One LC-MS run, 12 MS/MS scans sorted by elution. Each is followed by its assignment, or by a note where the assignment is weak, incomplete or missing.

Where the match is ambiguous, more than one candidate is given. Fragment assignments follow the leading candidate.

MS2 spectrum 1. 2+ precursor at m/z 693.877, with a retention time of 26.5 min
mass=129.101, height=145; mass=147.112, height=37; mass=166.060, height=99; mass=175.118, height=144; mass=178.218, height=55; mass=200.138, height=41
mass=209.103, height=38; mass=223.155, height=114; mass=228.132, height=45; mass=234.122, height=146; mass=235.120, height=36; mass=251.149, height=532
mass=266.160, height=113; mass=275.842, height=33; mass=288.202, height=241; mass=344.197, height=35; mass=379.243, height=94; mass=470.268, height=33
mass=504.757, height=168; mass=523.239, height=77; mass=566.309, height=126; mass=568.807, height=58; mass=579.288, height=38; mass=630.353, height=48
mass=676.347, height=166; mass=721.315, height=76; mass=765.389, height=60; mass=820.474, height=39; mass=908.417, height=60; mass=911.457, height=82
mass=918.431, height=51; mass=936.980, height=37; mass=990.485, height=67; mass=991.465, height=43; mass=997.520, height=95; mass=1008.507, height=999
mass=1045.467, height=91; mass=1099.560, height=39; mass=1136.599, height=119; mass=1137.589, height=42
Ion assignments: 175.118 = y1, 288.202 = y2, 911.457 = y9, 1008.507 = y10, 504.757 = y10^2, 1136.599 = y11, 568.807 = y11^2, 251.149 = b2, 379.243 = b3, 223.155 = a2, 266.160 = int(HK)
Putative IDs:
1. LHKPPAD(-h2o)SGVDLR (very weak, 15%)
2. LHKPPADSGVD(-h2o)LR (very weak, 15%)
3. LHKPPADS(-h2o)GVDLR (very weak, 5%)
Same sequence; the site is what is uncertain.

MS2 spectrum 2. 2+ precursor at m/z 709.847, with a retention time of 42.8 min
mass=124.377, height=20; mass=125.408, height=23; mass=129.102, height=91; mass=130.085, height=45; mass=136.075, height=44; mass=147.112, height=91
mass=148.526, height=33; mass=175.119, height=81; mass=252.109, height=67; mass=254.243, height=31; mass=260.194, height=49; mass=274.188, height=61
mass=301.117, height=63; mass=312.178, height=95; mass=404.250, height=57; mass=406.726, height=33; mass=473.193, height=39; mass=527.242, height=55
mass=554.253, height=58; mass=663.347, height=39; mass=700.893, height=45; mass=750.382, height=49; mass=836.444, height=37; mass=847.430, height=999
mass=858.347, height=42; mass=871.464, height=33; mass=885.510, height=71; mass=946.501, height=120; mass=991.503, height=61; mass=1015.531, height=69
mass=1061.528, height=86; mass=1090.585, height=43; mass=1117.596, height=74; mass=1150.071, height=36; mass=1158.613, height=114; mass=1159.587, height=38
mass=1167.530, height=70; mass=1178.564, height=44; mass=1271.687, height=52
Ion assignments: 175.119 = y1, 274.188 = y2, 663.347 = y5, 750.382 = y6, 847.430 = y7, 946.501 = y8, 1061.528 = y9, 554.253 = b6-H2O, 301.117 = int(AND), 136.075 = Y immonium
Putative IDs:
1. ATANDVPSPYEVR (very strong, 99%)
Theoretical neutral mass: 1417.6838 Da
Matched intensity: 51%
Protein match: Protein disulfide-isomerase A3 (PDIA3, P30101)
Taxon: Homo sapiens

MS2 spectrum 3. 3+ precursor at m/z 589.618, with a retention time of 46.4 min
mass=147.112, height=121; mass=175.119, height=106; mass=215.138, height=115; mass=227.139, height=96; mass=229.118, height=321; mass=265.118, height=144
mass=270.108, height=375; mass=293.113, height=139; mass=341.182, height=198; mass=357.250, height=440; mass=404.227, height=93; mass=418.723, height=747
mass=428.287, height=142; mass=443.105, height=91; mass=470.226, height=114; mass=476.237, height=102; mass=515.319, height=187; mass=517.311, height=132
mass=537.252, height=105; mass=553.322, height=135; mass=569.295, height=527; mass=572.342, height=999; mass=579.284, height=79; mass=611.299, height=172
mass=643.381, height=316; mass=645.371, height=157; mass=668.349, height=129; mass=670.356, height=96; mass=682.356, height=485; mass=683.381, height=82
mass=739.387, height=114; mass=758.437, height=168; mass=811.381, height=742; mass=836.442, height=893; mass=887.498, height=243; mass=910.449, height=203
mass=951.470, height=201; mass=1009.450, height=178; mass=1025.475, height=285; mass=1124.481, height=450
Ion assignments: 147.112 = y1, 357.250 = y3, 428.287 = y4, 515.319 = y5, 572.342 = y6, 643.381 = y7, 470.226 = b4, 569.295 = b5, 1009.450 = b9, 1124.481 = b10, 229.118 = int(LD), 443.105 = int(DDD(-h2o)D)
Putative IDs:
1. KPEDVLDDD(-h2o)DAGSAPLK (very weak, 30%)
2. KPEDVLD(-h2o)DDDAGSAPLK (very weak, 25%)
3. KPEDVLDD(-h2o)DDAGSAPLK (very weak, 25%)
4. KPEDVLDDDD(-h2o)AGSAPLK (very weak, 5%)
Same sequence; the site is what is uncertain.
Protein match: Basigin (BSG, P35613)
Taxon: Homo sapiens

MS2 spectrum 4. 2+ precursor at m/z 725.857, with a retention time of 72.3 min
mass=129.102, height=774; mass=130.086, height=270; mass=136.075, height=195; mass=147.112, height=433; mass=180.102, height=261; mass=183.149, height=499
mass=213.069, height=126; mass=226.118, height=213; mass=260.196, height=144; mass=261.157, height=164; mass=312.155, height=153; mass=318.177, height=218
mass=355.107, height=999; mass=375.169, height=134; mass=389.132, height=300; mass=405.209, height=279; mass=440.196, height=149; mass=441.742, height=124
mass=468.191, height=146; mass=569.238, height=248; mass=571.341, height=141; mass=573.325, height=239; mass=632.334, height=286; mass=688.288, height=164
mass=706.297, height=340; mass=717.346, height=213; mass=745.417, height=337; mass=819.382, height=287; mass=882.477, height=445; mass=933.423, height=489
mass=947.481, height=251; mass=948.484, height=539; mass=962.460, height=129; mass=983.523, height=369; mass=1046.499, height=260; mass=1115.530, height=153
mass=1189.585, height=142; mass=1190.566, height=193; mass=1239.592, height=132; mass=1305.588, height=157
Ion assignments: 147.112 = y1, 261.157 = y2, 318.177 = y3, 405.209 = y4, 632.334 = y6, 745.417 = y7, 882.477 = y8, 441.742 = y8^2, 983.523 = y9, 355.107 = b3, 468.191 = b4, 569.238 = b5, 706.297 = b6, 819.382 = b7, 933.423 = b8, 1046.499 = b9, 1190.566 = b11, 129.102 = y1-H2O, 130.086 = y1-NH3, 688.288 = b6-H2O, 1115.530 = b10-H2O, 213.069 = a2, 440.196 = a4, 717.346 = parent-NH3^2
Putative IDs:
1. C(pyrocam)PNLTHLNLSGNK (moderate, 70%)

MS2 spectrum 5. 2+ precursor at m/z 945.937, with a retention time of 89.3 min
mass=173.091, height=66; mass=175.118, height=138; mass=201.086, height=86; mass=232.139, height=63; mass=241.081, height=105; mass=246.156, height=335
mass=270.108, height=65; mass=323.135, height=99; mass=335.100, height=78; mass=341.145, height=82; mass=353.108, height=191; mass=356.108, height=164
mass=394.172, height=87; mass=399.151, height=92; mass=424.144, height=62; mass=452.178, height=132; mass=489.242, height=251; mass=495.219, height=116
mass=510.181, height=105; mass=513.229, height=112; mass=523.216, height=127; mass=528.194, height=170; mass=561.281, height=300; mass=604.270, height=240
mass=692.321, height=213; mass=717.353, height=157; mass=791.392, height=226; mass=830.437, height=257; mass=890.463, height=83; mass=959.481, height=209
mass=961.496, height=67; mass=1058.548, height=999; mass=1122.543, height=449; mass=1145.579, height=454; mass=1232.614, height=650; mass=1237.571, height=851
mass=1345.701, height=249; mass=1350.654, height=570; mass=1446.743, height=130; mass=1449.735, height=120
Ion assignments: 175.118 = y1, 246.156 = y2, 489.242 = y4, 604.270 = y5, 717.353 = y6, 830.437 = y7, 959.481 = y8, 1122.543 = y9, 1237.571 = y10, 1350.654 = y11, 1449.735 = y12, 201.086 = b2, 424.144 = b5-H2O, 523.216 = b6-H2O, 173.091 = a2, 270.108 = a3, 341.145 = int(D(-h2o)GSV)
Putative IDs:
1. AED(-h2o)GSVIDYELIDQDAR (weak, 60%)
2. AEDGS(-h2o)VIDYELIDQDAR (very weak, 30%)
Same sequence; the site is what is uncertain.
Protein match: Annexin A2 (ANXA2, P07355)
Taxon: Homo sapiens

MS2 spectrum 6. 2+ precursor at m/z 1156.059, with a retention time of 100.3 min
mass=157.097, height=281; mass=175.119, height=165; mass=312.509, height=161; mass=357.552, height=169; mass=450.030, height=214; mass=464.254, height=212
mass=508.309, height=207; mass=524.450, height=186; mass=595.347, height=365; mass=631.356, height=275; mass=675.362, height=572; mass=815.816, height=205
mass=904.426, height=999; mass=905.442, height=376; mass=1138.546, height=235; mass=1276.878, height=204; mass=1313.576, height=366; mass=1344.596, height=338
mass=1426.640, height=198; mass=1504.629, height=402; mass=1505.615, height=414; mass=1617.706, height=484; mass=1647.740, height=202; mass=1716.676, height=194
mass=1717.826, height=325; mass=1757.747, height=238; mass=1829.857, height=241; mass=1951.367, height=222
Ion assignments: 175.119 = y1, 675.362 = y6, 904.426 = y9, 1344.596 = y14, 1504.629 = y15, 1617.706 = y16, 1829.857 = y18, 595.347 = b6, 464.254 = b5-H2O, 157.097 = a2, 508.309 = int(PPTVL)
Putative IDs:
1. SPPTVLVIC(cam)GPGNN(deam)GGDGLVC(cam)AR (strong, 85%)
Theoretical neutral mass: 2310.1097 Da
Matched intensity: 50%
Protein match: NAD(P)H-hydrate epimerase (NAXE, Q8NCW5)
Taxon: Homo sapiens

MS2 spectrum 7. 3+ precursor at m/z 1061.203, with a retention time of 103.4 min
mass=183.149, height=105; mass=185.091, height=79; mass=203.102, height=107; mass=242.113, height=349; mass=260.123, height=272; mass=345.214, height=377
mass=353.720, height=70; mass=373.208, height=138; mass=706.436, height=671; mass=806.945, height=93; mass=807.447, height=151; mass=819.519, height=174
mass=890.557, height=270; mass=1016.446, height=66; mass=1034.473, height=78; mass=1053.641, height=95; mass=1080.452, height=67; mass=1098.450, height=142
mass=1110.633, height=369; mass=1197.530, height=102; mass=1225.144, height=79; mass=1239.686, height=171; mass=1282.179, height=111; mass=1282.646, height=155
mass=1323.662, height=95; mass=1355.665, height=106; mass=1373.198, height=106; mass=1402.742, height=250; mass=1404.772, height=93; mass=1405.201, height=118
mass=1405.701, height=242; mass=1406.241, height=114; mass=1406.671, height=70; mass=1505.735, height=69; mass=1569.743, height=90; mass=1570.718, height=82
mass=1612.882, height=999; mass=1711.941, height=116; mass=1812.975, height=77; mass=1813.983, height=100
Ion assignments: 706.436 = y6, 353.720 = y6^2, 819.519 = y7, 890.557 = y8, 1110.633 = y10, 1239.686 = y11, 1402.742 = y12, 1612.882 = y14, 806.945 = y14^2, 1711.941 = y15, 1812.975 = y16, 1405.201 = y26^2, 203.102 = b2, 260.123 = b3, 373.208 = b4, 1569.743 = b16, 1355.665 = b26^2, 345.214 = y6-NH3^2, 1225.144 = y23-NH3^2, 1373.198 = y26-CH4SO^2, 185.091 = b2-H2O, 242.113 = b3-H2O, 807.447 = y14^2 M+1, 1405.701 = y26^2 M+1, 1813.983 = y16 M+1
Putative IDs:
1. TTGIVM(ox)D(-h2o)SGDGVTHTVPIYEGYALPHAILR (very weak, 10%)
2. TTGIVM(ox)DSGD(-h2o)GVTHTVPIYEGYALPHAILR (very weak, 10%)
3. TTGIVM(ox)DSGDGVT(-h2o)HTVPIYEGYALPHAILR (very weak, 5%)
4. TTGIVM(ox)DS(-h2o)GDGVTHTVPIYEGYALPHAILR (very weak, 5%)
Same sequence; the site is what is uncertain.

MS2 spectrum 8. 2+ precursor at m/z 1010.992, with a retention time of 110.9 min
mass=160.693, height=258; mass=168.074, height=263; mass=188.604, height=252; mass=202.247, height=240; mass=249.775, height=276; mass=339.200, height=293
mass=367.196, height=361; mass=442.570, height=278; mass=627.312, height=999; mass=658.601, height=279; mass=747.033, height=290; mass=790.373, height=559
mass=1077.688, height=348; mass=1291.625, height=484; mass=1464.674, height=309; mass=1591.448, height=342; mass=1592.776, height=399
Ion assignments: 367.196 = y3, 627.312 = y5, 790.373 = y6, 1291.625 = y10, 1592.776 = y13, 339.200 = int(PLQ)
Putative IDs:
1. GLGNSPGFPLQYYPYYGK (strong, 90%)
Theoretical neutral mass: 2019.9731 Da
Matched intensity: 50%
Protein match: Sodium/potassium-transporting ATPase subunit beta-1 (ATP1B1, P05026)
Taxon: Homo sapiens

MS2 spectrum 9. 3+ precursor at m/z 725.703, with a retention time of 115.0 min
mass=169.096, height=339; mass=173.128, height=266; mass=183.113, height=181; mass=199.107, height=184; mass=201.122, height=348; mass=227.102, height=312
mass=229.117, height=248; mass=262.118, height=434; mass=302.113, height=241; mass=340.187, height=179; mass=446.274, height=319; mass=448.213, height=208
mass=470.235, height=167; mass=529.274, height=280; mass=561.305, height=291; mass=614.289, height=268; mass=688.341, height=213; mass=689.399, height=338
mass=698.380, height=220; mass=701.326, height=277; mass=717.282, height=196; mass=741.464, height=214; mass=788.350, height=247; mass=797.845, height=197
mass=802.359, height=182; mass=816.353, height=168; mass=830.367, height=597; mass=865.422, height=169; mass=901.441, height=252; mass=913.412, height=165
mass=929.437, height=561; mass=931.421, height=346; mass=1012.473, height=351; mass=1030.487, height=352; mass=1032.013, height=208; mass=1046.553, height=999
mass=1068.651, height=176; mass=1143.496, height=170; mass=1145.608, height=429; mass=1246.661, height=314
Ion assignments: 446.274 = y3, 561.305 = y4, 689.399 = y5, 1046.553 = y8, 1145.608 = y9, 1246.661 = y10, 229.117 = b2, 830.367 = b8, 929.437 = b9, 1030.487 = b10, 865.422 = b16^2, 1012.473 = b10-H2O, 614.289 = b12-NH3^2, 201.122 = a2, 901.441 = a9, 302.113 = int(DW)
Putative IDs:
1. IDGD(-h2o)KDGFVTVDELKDWIK (very weak, 20%)
2. IDGDKD(-h2o)GFVTVDELKDWIK (very weak, 20%)
Same sequence; the site is what is uncertain.

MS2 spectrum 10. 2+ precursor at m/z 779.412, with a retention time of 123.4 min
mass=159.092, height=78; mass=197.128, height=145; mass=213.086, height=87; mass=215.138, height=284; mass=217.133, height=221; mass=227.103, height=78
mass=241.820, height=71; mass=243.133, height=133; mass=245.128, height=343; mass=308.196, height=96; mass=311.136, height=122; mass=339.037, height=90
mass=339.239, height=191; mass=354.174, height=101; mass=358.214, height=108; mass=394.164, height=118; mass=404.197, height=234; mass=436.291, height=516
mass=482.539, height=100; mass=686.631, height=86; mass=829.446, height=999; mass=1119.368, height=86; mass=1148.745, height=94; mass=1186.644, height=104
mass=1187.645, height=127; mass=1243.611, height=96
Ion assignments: 394.164 = y3, 829.446 = y7, 1186.644 = y10, 243.133 = b2, 215.138 = a2, 308.196 = int(LPP), 339.239 = int(PLK), 358.214 = int(PFL), 436.291 = int(PPLK), 1187.645 = y10 M+1
Putative IDs:
1. EIEPFLPPLKPDY (moderate, 75%)

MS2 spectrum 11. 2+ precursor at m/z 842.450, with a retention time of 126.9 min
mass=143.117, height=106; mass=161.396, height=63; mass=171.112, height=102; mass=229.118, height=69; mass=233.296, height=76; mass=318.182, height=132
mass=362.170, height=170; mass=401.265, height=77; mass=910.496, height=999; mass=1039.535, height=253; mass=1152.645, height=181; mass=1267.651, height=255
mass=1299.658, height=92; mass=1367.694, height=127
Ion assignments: 910.496 = y8, 1039.535 = y9, 1152.645 = y10, 1267.651 = y11, 171.112 = b2, 318.182 = b3, 143.117 = a2, 229.118 = int(DL), 362.170 = int(FVD)
Putative IDs:
1. AVFVDLEPTVID(-h2o)EVR (weak, 50%)
2. AVFVDLEPT(-h2o)VIDEVR (very weak, 25%)
3. AVFVDLEPTVIDE(-h2o)VR (very weak, 15%)
Same sequence; the site is what is uncertain.

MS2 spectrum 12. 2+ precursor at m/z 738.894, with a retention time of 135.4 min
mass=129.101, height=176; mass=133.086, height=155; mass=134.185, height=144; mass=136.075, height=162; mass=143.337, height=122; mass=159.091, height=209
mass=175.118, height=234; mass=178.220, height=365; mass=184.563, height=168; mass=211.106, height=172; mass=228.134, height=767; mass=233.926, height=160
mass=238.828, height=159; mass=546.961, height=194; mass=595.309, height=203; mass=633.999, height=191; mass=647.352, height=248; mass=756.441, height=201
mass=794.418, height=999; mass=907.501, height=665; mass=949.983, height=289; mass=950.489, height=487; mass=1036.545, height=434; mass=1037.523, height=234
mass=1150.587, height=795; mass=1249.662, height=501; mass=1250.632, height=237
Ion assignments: 175.118 = y1, 647.352 = y5, 794.418 = y6, 907.501 = y7, 1036.545 = y8, 1150.587 = y9, 1249.662 = y10, 228.134 = b2, 211.106 = b2-NH3, 136.075 = Y immonium
Putative IDs:
1. INVNEIFYD(-h2o)LVR (strong, 85%)
Theoretical neutral mass: 1475.7773 Da
Matched intensity: 57%

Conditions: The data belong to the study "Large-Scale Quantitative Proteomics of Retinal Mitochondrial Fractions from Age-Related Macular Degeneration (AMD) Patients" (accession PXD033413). Sample: Homo sapiens. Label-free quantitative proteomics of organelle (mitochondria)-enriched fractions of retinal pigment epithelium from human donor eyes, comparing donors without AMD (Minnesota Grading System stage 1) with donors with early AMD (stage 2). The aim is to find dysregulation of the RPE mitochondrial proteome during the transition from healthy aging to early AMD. Sample conditions: material: retinal pigment epithelium, organelle-enriched fraction; clinical group: no AMD (Minnesota Grading System stage 1). Digestion protease: trypsin. Acquired on Orbitrap Fusion Lumos.